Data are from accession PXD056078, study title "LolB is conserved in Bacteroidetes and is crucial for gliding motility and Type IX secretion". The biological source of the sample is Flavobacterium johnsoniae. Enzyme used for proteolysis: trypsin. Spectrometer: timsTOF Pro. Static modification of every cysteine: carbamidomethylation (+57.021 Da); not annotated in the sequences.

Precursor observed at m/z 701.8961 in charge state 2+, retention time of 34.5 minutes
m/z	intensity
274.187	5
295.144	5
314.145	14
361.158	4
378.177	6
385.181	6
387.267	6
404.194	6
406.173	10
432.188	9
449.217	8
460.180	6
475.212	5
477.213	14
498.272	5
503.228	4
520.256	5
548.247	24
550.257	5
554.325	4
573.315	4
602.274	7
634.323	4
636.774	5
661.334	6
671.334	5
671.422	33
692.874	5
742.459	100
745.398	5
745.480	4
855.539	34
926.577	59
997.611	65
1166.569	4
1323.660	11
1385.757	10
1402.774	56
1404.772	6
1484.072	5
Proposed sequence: YGGQAAIAGNIIVR, probability 99%
PTMs: none
Molecular formula: C62H103N19O18
Error: +3.4 ppm
Cleavages seen: 7 of 13
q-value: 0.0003
Protein match: Large ribosomal subunit protein bL27 (rpmA, A5FJP6)
Residues: 26-39
Species: Flavobacterium johnsoniae
Measured neutral mass: 1401.778 Da
Cleavage: one end was not made by the enzyme
Explained peaks:
274.187	5	y2
295.144	5	?
314.145	14	int. GGQA
361.158	4	?
378.177	6	a4
385.181	6	?
387.267	6	y3
404.194	6	?
406.173	10	b4
432.188	9	?
449.217	8	a5
460.180	6	b5-NH3
475.212	5	?
477.213	14	b5
498.272	5	?
503.228	4	?
520.256	5	a6
548.247	24	b6
550.257	5	?
554.325	4	?
573.315	4	?
602.274	7	?
634.323	4	?
636.774	5	?
661.334	6	b7
671.334	5	?
671.422	33	y6
692.874	5	?
742.459	100	y7
745.398	5	?
745.480	4	?
855.539	34	y8
926.577	59	y9
997.611	65	y10
1166.569	4	?
1323.660	11	?
1385.757	10	?
1402.774	56	precursor
1404.772	6	?
1484.072	5	?